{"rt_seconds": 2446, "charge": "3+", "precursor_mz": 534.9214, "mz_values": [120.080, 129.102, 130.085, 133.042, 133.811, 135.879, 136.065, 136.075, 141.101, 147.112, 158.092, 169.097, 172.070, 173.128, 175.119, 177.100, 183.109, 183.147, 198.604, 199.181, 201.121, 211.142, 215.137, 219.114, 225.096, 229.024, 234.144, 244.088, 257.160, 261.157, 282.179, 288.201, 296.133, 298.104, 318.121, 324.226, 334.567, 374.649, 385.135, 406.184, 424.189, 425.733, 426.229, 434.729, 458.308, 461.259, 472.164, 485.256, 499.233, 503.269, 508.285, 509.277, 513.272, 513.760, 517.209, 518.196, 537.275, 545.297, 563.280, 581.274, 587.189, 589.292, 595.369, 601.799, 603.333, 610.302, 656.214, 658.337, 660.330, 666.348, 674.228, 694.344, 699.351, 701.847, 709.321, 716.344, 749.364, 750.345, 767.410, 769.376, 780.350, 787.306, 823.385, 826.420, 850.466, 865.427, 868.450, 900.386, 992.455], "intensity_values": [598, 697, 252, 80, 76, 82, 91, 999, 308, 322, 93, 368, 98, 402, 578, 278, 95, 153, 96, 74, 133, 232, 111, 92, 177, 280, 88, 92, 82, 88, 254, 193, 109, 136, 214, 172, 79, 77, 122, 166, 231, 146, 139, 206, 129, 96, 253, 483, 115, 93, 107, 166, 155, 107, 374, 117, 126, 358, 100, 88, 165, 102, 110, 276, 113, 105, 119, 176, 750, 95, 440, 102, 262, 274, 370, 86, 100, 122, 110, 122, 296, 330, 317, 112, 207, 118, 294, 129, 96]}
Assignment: SHAQLGDAYDQEIR
Est. probability: 99%
PTMs: none
Elemental formula: C67H103N21O25
Matched intensity: 28%
Cleavages seen: 10 of 13
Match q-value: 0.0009
Source protein: Neurofilament medium polypeptide (NEFM, P07197)
Protein positions: 142-155
Species: Homo sapiens
Measured neutral mass: 1601.742 Da
Specificity: one end was not made by the enzyme
Residues the ladder does not order: S1-H2, G6-D7, Q11-E12
Peak annotations:
mz,ion
136.075,Y immonium
158.092,y(1)-NH3
175.119,y(1)
225.096,b(2)
288.201,y(2)
296.133,b(3)
406.184,b(4)-H2O
424.189,b(4)
509.277,a(5)
537.275,b(5)
545.297,y(4)
581.274,y(10)-H2O 2+
660.330,y(5)
709.321,b(7)
749.364,y(13)-H2O 2+
780.350,b(8)
823.385,y(6)

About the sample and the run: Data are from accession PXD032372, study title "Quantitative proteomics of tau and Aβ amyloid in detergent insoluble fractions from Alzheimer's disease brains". The biological source of the sample is Homo sapiens. Conditions of this sample: material: frontal cortex; clinical group: Alzheimer's disease. The proteins were cleaved with trypsin. For these measurements the instrument was Orbitrap Eclipse and fragmentation was done by HCD.